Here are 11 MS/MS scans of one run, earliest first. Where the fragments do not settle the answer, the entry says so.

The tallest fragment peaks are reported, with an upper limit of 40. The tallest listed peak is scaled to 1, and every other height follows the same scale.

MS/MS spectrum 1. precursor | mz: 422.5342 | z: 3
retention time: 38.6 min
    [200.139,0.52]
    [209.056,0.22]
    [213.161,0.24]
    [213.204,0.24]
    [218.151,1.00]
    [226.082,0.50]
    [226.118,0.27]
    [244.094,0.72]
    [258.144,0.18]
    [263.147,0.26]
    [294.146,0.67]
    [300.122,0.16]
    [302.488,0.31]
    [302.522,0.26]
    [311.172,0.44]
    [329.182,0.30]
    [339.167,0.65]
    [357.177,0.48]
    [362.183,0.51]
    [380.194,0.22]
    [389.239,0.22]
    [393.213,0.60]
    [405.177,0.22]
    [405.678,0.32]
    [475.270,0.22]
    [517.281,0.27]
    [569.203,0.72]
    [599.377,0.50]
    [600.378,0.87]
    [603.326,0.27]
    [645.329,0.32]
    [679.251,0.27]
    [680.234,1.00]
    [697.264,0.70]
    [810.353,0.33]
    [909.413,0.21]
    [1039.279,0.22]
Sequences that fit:
1. ENIVIQC(+119.00)EAK, 90%
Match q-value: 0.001
Measured neutral mass: 1264.581 Da
Assigned peaks: 200.139 [y2-H2O], 213.161 [int(IV)], 218.151 [y2], 226.082 [b2-H2O], 244.094 [b2], 329.182 [a3], 339.167 [b3-H2O], 357.177 [b3], 405.678 [y6++], 569.203 [y4], 679.251 [y5-H2O], 680.234 [y5-NH3], 697.264 [y5], 810.353 [y6], 909.413 [y7]

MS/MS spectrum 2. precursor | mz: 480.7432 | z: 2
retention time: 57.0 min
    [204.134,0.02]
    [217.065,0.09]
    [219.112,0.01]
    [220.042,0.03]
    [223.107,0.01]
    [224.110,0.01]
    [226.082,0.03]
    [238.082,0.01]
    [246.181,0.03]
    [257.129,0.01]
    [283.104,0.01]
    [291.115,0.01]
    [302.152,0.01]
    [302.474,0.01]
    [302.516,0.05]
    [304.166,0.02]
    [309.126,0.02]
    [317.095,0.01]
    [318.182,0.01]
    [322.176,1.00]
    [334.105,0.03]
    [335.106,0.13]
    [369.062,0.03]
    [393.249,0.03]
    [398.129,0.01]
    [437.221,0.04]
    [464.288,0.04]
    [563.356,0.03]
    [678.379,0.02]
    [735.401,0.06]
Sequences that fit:
1. D(-18.01)GAGDVAFVK, 40%
Measured neutral mass: 959.472 Da
Assigned peaks: 226.082 [b3], 246.181 [y2], 283.104 [b4], 393.249 [y3], 398.129 [b5], 464.288 [y4], 563.356 [y5], 678.379 [y6], 735.401 [y7]

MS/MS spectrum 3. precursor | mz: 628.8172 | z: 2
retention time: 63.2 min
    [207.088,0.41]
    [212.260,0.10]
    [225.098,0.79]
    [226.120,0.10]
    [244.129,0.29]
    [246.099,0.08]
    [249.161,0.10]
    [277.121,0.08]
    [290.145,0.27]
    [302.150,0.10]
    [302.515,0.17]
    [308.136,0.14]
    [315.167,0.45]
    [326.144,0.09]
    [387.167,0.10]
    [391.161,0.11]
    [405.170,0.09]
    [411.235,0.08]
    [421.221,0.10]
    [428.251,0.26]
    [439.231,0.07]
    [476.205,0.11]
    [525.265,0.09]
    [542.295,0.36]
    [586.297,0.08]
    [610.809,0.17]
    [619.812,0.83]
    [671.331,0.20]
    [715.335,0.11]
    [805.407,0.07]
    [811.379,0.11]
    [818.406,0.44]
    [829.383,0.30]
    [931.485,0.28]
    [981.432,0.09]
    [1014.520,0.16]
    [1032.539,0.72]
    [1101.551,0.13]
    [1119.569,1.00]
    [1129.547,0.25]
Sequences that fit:
1. HSTIFENLAN(-17.03)K, 75%
Measured neutral mass: 1255.620 Da
Assigned peaks: 207.088 [b2-H2O], 225.098 [b2], 226.120 [y2-H2O], 244.129 [y2], 277.121 [int(FE)], 308.136 [b3-H2O], 315.167 [y3], 326.144 [b3], 391.161 [int(FEN)], 411.235 [a4], 421.221 [b4-H2O], 428.251 [y4], 439.231 [b4], 525.265 [y5-NH3], 542.295 [y5], 586.297 [b5], 619.812 [p-H2O++], 671.331 [y6], 715.335 [b6], 811.379 [b7-H2O], 818.406 [y7], 829.383 [b7], 931.485 [y8], 1014.520 [y9-H2O], 1032.539 [y9], 1101.551 [y10-H2O], 1119.569 [y10]

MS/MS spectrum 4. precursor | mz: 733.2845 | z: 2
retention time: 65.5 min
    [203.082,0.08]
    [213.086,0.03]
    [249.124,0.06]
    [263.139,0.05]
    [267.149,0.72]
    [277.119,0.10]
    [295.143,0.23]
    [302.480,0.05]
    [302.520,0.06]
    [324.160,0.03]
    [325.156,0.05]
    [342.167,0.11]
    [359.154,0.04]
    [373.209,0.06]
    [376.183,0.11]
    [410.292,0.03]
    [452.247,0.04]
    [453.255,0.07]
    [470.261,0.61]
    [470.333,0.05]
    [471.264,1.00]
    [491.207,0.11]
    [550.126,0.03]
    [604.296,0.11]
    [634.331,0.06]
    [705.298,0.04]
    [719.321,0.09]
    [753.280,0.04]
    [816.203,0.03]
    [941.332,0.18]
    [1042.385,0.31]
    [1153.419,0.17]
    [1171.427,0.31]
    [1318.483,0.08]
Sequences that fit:
1. FFETC(+119.00)DLDNDK, 90%
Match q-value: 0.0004
Measured neutral mass: 1464.554 Da
Assigned peaks: 249.124 [int(FE-CO)], 267.149 [a2], 277.119 [int(FE)], 295.143 [b2], 359.154 [y3-NH3], 376.183 [y3], 491.207 [y4], 604.296 [y5], 719.321 [y6], 941.332 [y7], 1042.385 [y8], 1153.419 [y9-H2O], 1171.427 [y9], 1318.483 [y10]

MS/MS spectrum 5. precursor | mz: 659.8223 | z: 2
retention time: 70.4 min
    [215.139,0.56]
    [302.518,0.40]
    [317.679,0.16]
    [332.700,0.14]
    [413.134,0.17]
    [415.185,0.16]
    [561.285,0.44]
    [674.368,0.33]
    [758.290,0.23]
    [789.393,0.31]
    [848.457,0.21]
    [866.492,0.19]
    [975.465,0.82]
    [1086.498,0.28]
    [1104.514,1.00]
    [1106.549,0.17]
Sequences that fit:
1. TLEGEDLGELDK, 90%
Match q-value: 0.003
Measured neutral mass: 1317.630 Da
Assigned peaks: 215.139 [b2], 415.185 [int(GEDL)], 561.285 [y5], 674.368 [y6], 789.393 [y7], 975.465 [y9], 1086.498 [y10-H2O], 1104.514 [y10]

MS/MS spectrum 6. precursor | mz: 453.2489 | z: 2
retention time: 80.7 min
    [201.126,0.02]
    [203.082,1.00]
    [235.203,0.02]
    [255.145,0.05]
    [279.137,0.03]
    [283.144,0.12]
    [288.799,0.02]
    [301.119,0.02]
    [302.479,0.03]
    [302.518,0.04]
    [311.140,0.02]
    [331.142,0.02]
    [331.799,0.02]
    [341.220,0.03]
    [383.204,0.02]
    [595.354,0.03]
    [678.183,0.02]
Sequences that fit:
1. YFVLQVH, 60%
Measured neutral mass: 904.483 Da
Assigned peaks: 255.145 [y2], 283.144 [a2], 311.140 [b2], 383.204 [y3], 595.354 [y5]

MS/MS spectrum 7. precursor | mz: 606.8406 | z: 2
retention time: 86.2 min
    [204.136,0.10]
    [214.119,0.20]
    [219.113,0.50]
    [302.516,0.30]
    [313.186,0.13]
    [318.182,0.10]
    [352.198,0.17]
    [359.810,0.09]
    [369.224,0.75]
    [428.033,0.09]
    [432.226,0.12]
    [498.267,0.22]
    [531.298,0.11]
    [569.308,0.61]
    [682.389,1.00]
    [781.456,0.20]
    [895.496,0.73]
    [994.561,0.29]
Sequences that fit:
1. AFVNVLAEPPR, 99%
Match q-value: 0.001
Measured neutral mass: 1211.667 Da
Assigned peaks: 214.119 [int(VN)], 219.113 [b2], 313.186 [int(VNV)], 318.182 [b3], 352.198 [y3-NH3], 369.224 [y3], 432.226 [b4], 498.267 [y4], 531.298 [b5], 569.308 [y5], 682.389 [y6], 781.456 [y7], 895.496 [y8], 994.561 [y9]

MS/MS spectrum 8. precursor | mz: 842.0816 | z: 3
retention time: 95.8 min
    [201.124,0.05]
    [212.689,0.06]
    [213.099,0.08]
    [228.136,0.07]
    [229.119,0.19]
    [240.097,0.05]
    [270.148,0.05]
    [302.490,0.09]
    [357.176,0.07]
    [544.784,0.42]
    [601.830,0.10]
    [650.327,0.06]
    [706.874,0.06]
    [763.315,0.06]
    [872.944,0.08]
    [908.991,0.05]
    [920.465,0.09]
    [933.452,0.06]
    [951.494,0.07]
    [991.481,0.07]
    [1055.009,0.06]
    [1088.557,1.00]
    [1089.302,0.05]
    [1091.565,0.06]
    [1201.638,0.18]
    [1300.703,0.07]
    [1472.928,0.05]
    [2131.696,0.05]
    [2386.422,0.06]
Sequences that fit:
1. LDSTSGGYWEQVIPAGGRPPAATGH, 90%
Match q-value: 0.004
Measured neutral mass: 2523.223 Da
Assigned peaks: 201.124 [a2], 213.099 [y2], 228.136 [int(QV)], 229.119 [b2], 357.176 [int(EQV)], 544.784 [y12++], 650.327 [y7], 763.315 [b8-H2O], 920.465 [y10], 1088.557 [y12], 1201.638 [y13], 1300.703 [y14]

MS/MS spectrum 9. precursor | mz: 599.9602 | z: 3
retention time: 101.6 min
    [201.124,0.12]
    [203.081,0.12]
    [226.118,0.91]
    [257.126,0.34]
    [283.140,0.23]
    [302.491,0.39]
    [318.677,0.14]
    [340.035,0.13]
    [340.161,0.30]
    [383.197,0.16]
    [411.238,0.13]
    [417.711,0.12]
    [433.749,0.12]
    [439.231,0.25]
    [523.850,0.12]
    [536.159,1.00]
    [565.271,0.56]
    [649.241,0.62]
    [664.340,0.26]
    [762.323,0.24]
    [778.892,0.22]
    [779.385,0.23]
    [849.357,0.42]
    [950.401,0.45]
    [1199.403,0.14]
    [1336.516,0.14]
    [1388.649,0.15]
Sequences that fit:
1. ALPQPQNVTSLLGC(+119.00)TH, 40%
Measured neutral mass: 1796.859 Da
Assigned peaks: 201.124 [int(VT)], 226.118 [int(PQ)], 257.126 [y2], 340.161 [int(PQN)], 439.231 [int(PQNV)], 536.159 [y4], 565.271 [int(PQPQN)], 649.241 [y5], 664.340 [int(PQPQNV)], 762.323 [y6], 849.357 [y7], 950.401 [y8], 1388.649 [y12]

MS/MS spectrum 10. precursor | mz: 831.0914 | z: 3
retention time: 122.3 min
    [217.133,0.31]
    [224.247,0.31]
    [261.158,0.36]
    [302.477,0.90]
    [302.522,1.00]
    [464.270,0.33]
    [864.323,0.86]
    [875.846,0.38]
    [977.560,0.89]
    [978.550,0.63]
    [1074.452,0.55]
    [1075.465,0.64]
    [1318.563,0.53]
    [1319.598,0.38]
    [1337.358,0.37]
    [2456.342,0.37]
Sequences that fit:
1. AVVHGILMGVPVPFPIPEPDGC(+119.00)K, 35%
Measured neutral mass: 2490.252 Da
Assigned peaks: 464.270 [b5], 864.323 [y7], 977.560 [b10], 1074.452 [y9], 1318.563 [y11]

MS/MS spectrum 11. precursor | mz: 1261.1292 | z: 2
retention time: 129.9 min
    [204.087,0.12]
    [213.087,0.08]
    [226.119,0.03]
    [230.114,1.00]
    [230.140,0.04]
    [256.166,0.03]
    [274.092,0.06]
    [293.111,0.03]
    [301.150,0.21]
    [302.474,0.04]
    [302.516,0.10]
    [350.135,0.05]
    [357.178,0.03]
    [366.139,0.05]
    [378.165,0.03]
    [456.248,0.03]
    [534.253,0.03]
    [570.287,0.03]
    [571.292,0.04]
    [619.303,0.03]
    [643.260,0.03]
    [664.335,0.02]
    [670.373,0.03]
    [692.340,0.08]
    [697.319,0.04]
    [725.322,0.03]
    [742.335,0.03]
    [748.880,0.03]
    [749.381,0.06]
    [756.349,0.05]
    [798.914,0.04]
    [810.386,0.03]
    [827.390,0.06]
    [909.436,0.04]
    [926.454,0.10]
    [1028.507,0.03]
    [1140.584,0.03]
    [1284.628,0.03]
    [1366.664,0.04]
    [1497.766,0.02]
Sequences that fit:
1. AIAANEADAVTLDAGLVYDAYLAPN, 90%
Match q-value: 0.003
Measured neutral mass: 2520.244 Da
Assigned peaks: 213.087 [y2-NH3], 230.114 [y2], 256.166 [b3], 301.150 [y3], 350.135 [int(YDA)], 357.178 [int(ADAV)], 378.165 [int(VYD)], 570.287 [b6], 756.349 [b8], 827.390 [b9], 909.436 [b10-NH3], 926.454 [b10], 1140.584 [b12], 1366.664 [b15-NH3]

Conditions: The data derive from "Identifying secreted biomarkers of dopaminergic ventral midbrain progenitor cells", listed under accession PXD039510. The sample was taken from Homo sapiens. Sample details: method: label-free LC-MS/MS, Q Exactive HF-X. Peptides were produced with trypsin as the protease. Ion dissociation was performed by HCD.